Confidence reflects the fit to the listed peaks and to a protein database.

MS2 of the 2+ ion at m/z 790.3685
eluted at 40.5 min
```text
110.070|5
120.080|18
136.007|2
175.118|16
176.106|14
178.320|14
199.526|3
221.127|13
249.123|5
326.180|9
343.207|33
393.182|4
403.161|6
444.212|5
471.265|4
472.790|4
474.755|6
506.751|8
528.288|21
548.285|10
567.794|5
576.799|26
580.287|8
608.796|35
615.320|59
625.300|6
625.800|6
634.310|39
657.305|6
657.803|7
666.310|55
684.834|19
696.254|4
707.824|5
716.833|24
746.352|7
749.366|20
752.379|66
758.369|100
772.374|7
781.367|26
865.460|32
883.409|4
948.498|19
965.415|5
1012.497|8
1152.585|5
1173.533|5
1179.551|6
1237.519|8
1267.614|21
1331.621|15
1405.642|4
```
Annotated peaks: 175.118 [y1], 343.207 [y3], 471.265 [y4], 528.288 [y5], 615.320 [y6], 752.379 [y7], 865.460 [y8], 1012.497 [y9], 506.751 [y9^2], 580.287 [y10^2], 608.796 [y11^2], 1331.621 [y12], 666.310 [y12^2], 716.833 [y13^2], 249.123 [b2], 965.415 [b8], 1237.519 [b11], 326.180 [y3-NH3], 948.498 [y9-CH4SO], 474.755 [y9-CH4SO^2], 548.285 [y10-CH4SO^2], 1152.585 [y11-CH4SO], 576.799 [y11-CH4SO^2], 1267.614 [y12-CH4SO], 634.310 [y12-CH4SO^2], 657.305 [y12-H2O^2], 684.834 [y13-CH4SO^2], 707.824 [y13-H2O^2], 403.161 [b4-H2O], 1173.533 [b11-CH4SO], 221.127 [a2], 758.369 [prec-CH4SO^2], 781.367 [prec-H2O^2], 110.070 [H immonium], 120.080 [F immonium], 657.803 [y12-H2O^2 M+1]
Best match: FTDGFM[+15.9949]LHSGQPAR
Confidence: 99%
Elemental formula: C69H102N20O21S; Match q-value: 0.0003; Residues whose order the peaks leave open: P12-A13

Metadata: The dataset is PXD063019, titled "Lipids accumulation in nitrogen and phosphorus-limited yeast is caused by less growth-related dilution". The study covers Yarrowia lipolytica and Rhodotorula toruloides. Cryomilled cells lysed in SDS, reduced, NEM-alkylated, methanol-chloroform precipitated, UPS2 spiked, LysC/trypsin digested, medium-pH reverse-phase fractionated into 24 fractions; label-free DDA on nLC-1200 with Orbitrap Fusion Lumos, 90-min gradient. Experimental condition: strain: IFO0880; material: cells; method: label-free data-dependent acquisition, Orbitrap Fusion Lumos. For digestion, trypsin was used. Which fragmentation method? HCD.